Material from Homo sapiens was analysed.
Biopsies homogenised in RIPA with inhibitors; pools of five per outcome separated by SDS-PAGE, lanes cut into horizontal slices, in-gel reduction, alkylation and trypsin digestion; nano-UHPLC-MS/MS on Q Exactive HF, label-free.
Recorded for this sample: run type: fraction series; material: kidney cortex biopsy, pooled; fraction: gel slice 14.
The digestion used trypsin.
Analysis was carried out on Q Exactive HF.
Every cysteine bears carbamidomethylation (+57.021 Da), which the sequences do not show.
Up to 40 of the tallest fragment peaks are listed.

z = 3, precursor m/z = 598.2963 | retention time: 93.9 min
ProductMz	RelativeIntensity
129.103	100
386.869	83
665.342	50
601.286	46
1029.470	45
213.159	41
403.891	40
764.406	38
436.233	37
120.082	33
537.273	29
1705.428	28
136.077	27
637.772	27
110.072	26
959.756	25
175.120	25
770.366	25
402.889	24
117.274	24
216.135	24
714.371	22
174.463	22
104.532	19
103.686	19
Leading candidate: ARGGVCIADEVQTGFGR
Confidence: strong
Modified residues: only the fixed ones | Formula: C74H121N25O25S | Theoretical neutral mass: 1791.8686 Da | Mass error: -0.9 ppm | Cleavages seen: 7 of 16 | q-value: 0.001 | Protein: Alanine--glyoxylate aminotransferase 2, mitochondrial (AGXT2, Q9BYV1) | Position in protein: 312-328 | Organism: Homo sapiens | Observed mass: 1791.867 Da
Peaks accounted for: [(120.082, "immonium F"), (175.120, "y1"), (436.233, "y4"), (537.273, "y5"), (601.286, "b6"), (665.342, "y6"), (714.371, "b7"), (764.406, "y7"), (1029.470, "b10")]